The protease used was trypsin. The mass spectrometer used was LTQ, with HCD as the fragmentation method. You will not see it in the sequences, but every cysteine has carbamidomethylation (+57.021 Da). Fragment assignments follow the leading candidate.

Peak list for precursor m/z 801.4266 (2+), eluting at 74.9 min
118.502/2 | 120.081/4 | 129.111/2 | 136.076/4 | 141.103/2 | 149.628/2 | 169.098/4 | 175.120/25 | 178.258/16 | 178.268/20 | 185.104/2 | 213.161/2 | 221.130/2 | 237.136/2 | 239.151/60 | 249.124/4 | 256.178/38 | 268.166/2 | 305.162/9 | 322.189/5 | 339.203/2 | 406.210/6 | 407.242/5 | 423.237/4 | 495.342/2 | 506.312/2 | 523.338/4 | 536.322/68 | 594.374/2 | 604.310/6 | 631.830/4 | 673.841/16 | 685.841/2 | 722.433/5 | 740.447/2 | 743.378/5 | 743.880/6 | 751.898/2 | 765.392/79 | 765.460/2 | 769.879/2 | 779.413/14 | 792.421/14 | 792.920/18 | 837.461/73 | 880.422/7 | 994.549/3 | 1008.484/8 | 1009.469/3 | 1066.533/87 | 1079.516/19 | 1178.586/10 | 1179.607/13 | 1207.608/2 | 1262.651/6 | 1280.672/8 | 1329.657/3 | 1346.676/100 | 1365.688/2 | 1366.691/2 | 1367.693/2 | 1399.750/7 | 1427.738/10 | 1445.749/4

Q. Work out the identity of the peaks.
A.
175.120: y1 +R
322.189: y2 +F
423.237: y3 +T
536.322: y4 +I
765.392: y7 +GGD
880.422: y8 +D
1008.484: y9 +Q
1079.516: y10 +A
1178.586: y11 +V
1346.676: y13 +PA
673.841: y13²⁺
751.898: y14²⁺ +R
256.178: b2 +VR
523.338: b5 +PAV
594.374: b6 +A
722.433: b7 +Q
837.461: b8 +D
1066.533: b11 +GGD
1179.607: b12 +I
1280.672: b13 +T
1427.738: b14 +F
305.162: y2-NH3
406.210: y3-NH3
1329.657: y13-NH3
743.378: y14-NH3²⁺
239.151: b2-NH3
407.242: b4-NH3
506.312: b5-NH3
1262.651: b13-H2O
631.830: b13-H2O²⁺
495.342: a5
792.421: precursor-H2O²⁺
792.920: precursor-NH3²⁺
141.103: internal PA-CO
169.098: internal PA
221.130: internal TF-CO
249.124: internal TF
268.166: internal PAV
339.203: internal PAVA
120.081: immonium F
743.880: y14-NH3²⁺ 13C

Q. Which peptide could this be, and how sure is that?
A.
1) VRPAVAQDGGDITFR	0.99

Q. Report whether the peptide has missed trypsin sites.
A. No missed cleavages.

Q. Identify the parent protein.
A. Nitrogen fixation protein (nifUch1, Q2KD83), residues 128 to 142.

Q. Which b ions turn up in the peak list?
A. b2, b5, b6, b7, b8, b11, b12, b13 and b14.